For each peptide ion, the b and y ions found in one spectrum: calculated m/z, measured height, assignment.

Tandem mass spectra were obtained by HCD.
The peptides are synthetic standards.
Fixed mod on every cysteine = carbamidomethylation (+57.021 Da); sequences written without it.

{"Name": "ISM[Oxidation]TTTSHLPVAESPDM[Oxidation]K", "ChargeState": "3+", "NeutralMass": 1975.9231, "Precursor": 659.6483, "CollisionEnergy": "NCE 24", "m_z": [147.113, 201.123, 294.148, 438.200, 494.742, 495.234, 506.228, 592.803, 593.260, 628.321, 651.302, 692.842, 714.345, 722.303, 736.359, 764.869, 793.340, 815.393, 875.393, 888.911, 892.408, 932.427, 988.477, 989.461], "intensity": [11, 26, 21, 35, 39, 100, 20, 16, 45, 21, 7, 9, 20, 14, 6, 30, 39, 72, 24, 70, 7, 86, 29, 89], "annotation": ["y1", "b2", "y2", "b8++", "b9++", "y9++", "y4", "b11++", "y5", "b12++", "b6", "b13++", "y13++", "y6", "b14++", "y14++", "y7", "y15++", "b8", "y16++", "y8", "y17++", "b9", "y9"]}

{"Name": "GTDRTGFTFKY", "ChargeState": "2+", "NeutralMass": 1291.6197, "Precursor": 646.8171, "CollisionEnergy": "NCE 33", "m_z": [159.076, 182.081, 310.176, 368.175, 418.698, 430.204, 457.245, 492.233, 510.269, 531.252, 556.280, 558.292, 588.274, 735.342, 836.390, 863.430, 983.458, 1111.553], "intensity": [2, 7, 42, 2, 3, 7, 5, 1, 3, 4, 5, 2, 7, 31, 72, 1, 100, 7], "annotation": ["b2", "y1", "y2", "b7++", "b8++", "b4", "y3", "b9++", "y8++", "b5", "b10++", "y4", "b6", "b7", "b8", "y7", "b9", "b10"]}

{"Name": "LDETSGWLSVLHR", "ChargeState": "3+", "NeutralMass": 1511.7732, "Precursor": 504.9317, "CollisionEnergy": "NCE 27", "m_z": [156.593, 175.119, 213.135, 229.118, 262.669, 306.185, 312.178, 358.161, 362.727, 425.262, 455.767, 459.209, 484.277, 524.330, 527.793, 578.317, 603.262, 611.362, 642.838, 669.838, 700.352, 724.446, 789.341, 902.425, 910.526, 967.547, 989.457, 1054.579, 1088.526, 1155.627], "intensity": [1, 15, 3, 63, 3, 12, 23, 9, 12, 39, 7, 3, 17, 22, 40, 49, 3, 90, 72, 1, 100, 40, 9, 1, 7, 10, 1, 9, 1, 2], "annotation": ["y2++", "y1", "y3++", "b2", "y4++", "y5++", "y2", "b3", "y6++", "y3", "y7++", "b4", "y8++", "y4", "y9++", "y10++", "b6", "y5", "y11++", "b12++", "y12++", "y6", "b7", "b8", "y7", "y8", "b9", "y9", "b10", "y10"]}

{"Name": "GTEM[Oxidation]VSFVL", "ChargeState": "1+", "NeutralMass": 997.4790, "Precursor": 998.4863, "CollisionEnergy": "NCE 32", "m_z": [159.076, 231.170, 288.119, 435.154, 534.223, 621.255, 768.323], "intensity": [19, 17, 75, 100, 51, 37, 28], "annotation": ["b2", "y2", "b3", "b4", "b5", "b6", "b7"]}

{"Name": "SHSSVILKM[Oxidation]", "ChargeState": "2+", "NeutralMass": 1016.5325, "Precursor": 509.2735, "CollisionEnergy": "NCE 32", "m_z": [166.053, 225.098, 294.148, 312.130, 399.162, 407.232, 426.751, 465.758, 498.231, 520.316, 611.315, 619.385, 724.399, 793.449, 852.494], "intensity": [48, 100, 37, 16, 7, 19, 1, 10, 22, 7, 30, 4, 14, 25, 3], "annotation": ["y1", "b2", "y2", "b3", "b4", "y3", "b8++", "y8++", "b5", "y4", "b6", "y5", "b7", "y7", "b8"]}